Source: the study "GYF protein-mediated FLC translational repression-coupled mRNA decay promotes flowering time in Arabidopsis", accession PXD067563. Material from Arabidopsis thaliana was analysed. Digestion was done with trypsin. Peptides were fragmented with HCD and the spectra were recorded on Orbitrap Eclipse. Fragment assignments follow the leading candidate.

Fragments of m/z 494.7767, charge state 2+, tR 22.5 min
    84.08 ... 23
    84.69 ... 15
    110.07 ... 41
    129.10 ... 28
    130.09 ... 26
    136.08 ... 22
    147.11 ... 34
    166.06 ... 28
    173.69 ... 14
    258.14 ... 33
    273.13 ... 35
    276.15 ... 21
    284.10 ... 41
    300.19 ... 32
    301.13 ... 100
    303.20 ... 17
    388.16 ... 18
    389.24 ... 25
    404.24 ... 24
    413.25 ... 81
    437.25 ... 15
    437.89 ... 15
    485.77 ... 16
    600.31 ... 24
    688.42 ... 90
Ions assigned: 301.13 = b2, 688.42 = y6, 413.25 = y7(2+), 110.07 = imm(H), 273.13 = a2, 147.11 = y1, 258.14 = y2-H2O, 300.19 = int(SLV), 129.10 = y1-H2O, 130.09 = y1-NH3, 389.24 = y3, 600.31 = b5, 404.24 = y7-H2O(2+), 84.08 = imm(K-NH3), 136.08 = imm(Y), 276.15 = y2, 388.16 = b3, 485.77 = precursor-H2O(2+), 437.25 = int(HSLV)
First choice: YHSLVIEK 99%
Molecular formula: C46H73N11O13
Mass error: -0.1 ppm
Share of listed intensity explained: 84%
Backbone bonds with an ion: 6 of 7
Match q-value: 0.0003
Precursor neutral mass: 987.539 Da